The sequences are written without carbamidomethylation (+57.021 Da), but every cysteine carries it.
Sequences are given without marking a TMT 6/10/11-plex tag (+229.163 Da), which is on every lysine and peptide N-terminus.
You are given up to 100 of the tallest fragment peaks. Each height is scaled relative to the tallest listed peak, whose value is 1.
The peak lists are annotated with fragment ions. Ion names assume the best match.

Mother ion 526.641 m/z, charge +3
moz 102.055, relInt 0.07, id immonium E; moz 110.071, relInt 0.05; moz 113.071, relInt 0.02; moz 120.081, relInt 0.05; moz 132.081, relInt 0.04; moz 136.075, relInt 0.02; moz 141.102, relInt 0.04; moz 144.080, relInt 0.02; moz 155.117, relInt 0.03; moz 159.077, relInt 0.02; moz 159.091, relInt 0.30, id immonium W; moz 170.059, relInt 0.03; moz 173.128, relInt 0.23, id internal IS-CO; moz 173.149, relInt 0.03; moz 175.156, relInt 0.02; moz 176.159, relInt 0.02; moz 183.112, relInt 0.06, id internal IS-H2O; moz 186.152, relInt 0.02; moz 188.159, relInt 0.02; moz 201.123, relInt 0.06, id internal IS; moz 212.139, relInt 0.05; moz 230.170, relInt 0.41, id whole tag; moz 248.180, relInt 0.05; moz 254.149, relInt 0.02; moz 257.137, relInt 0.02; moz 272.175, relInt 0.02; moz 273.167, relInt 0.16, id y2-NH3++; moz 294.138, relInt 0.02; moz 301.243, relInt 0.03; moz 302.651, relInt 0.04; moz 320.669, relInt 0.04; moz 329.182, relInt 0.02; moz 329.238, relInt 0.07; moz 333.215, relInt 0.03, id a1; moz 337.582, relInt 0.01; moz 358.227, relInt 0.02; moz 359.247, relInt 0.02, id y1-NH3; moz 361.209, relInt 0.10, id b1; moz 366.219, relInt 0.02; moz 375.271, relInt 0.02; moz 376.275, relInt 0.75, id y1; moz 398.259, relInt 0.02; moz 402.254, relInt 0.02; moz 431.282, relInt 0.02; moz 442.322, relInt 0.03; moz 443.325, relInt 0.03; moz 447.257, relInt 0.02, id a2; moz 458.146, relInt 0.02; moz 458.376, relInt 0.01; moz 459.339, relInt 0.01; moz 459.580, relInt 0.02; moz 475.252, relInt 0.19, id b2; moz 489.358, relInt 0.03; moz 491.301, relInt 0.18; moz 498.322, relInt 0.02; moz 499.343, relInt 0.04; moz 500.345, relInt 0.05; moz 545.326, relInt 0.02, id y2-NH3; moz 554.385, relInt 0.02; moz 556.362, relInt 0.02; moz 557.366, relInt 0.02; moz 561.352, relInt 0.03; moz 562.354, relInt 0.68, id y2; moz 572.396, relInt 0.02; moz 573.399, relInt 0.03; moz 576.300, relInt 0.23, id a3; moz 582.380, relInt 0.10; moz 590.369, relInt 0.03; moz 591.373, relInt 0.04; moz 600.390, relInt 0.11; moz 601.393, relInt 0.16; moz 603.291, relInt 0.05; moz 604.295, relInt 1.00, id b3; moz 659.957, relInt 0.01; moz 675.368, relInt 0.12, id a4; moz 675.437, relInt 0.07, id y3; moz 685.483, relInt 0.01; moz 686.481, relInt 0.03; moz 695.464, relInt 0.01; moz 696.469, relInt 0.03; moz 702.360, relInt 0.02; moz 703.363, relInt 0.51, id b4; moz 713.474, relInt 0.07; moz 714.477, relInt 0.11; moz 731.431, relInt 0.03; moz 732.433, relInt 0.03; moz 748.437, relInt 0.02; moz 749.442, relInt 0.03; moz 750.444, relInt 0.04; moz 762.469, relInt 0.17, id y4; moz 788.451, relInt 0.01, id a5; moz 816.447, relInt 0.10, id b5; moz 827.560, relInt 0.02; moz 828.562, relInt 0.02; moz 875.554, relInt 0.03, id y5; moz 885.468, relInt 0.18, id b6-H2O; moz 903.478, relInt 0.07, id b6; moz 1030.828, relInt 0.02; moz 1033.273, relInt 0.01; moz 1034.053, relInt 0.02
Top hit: MNEVISLWK - confident, 99%
Modifications: only the fixed ones
Formula: C67[13C]8H122N14[15N]2O18S
Calculated monoisotopic mass: 1576.9053 Da
Protein: Spectrin alpha chain, non-erythrocytic 1 (Sptan1, P16546)
Residues: 653-661
Species: Mus musculus
Order not fixed by the main ion series: none
Probably mixed in: VIGTLLGTVDK (3+, m/z 525.33): b2 442.32, y2 491.30, b3 499.34, y3 590.37, b4 600.39, b5 713.47, y5 748.44

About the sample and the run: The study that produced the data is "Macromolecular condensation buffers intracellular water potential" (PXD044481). The sample is from Mus musculus. Conditions of this sample: material: primary lung fibroblasts; tmt channels: control, hypoosmotic, hyperosmotic, low temperature, high temperature (duplicates) mixed in one run. Enzymatic digestion was performed using trypsin. The measurements used Q Exactive as the mass spectrometer and HCD for fragmentation.